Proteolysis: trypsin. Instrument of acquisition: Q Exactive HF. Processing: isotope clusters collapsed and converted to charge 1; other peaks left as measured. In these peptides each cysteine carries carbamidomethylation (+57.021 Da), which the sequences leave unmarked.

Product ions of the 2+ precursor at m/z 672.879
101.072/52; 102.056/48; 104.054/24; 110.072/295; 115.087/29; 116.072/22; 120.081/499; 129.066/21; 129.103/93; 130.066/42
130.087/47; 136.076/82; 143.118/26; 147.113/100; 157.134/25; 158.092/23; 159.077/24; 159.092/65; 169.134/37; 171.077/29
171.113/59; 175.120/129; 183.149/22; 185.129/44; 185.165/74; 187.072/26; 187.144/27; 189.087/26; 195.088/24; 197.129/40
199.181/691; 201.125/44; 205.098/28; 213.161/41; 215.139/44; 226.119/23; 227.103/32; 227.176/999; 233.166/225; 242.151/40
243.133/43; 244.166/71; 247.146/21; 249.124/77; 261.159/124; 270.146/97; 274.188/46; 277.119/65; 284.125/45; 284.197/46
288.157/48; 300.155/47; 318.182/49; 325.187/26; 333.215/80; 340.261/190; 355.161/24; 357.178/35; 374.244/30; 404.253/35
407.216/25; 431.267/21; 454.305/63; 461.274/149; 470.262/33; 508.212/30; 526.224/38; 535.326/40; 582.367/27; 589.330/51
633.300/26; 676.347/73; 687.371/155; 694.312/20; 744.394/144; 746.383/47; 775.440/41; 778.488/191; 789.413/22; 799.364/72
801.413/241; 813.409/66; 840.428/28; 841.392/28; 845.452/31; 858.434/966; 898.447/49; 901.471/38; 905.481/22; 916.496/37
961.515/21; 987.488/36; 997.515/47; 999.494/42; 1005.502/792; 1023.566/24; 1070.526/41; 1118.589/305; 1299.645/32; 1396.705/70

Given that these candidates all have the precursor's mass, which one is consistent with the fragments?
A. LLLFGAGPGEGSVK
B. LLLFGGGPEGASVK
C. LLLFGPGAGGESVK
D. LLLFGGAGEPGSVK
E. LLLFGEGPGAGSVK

The answer is B.

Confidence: 0.99
Fragment assignments: {"227.176": "b2", "858.434": "y10", "1005.502": "y11", "199.181": "a2", "120.081": "imm. F", "1118.589": "y12", "801.413": "y9", "233.166": "int. LF-CO", "340.261": "b3", "687.371": "y7", "461.274": "y5", "744.394": "y8", "261.159": "int. LF", "147.113": "y1", "129.103": "y1-H2O", "333.215": "y3", "101.072": "int. GA-CO", "318.182": "int. LFG", "102.056": "imm. E", "130.087": "y1-NH3", "284.125": "int. GPE", "987.488": "y11-H2O", "404.253": "y4", "227.103": "int. PE", "374.244": "int. LLF", "205.098": "int. FG", "840.428": "y10-H2O", "187.072": "int. EG", "355.161": "int. PEGA", "159.077": "int. AS", "431.267": "int. LLFG", "129.066": "int. GA"}